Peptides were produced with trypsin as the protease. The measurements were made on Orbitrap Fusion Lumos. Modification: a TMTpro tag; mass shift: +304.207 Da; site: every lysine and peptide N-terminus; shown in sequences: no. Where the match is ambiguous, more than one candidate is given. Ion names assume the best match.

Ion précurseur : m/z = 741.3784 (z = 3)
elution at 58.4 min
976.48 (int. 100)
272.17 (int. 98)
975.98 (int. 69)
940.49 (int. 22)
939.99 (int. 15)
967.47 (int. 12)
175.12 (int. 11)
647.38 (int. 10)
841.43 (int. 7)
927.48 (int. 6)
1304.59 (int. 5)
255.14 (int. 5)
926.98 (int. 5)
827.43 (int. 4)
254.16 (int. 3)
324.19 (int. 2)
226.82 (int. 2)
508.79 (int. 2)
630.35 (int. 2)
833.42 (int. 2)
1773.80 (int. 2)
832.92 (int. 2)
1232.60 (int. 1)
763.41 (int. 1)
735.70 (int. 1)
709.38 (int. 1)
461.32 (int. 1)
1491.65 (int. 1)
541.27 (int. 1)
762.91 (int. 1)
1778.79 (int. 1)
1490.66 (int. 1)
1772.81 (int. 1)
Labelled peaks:
175.12 y1
272.17 y2
541.27 y5
461.32 b1
647.38 b3
324.19 b3²⁺
508.79 b6²⁺
709.38 b10²⁺
841.43 b12²⁺
975.98 b15²⁺
254.16 y2-H2O
255.14 y2-NH3
630.35 b3-NH3
832.92 b12-NH3²⁺
967.47 b15-NH3²⁺
735.70 precursor-NH3³⁺
833.42 b12-NH3²⁺ iso1
976.48 b15²⁺ iso1
Peptide candidates:
1) RADQIQWSAGIEPGDPR with a sodium ion in place of a proton (+21.982 Da); the site is not settled (0.40)
Neutral mass: 2221.113 Da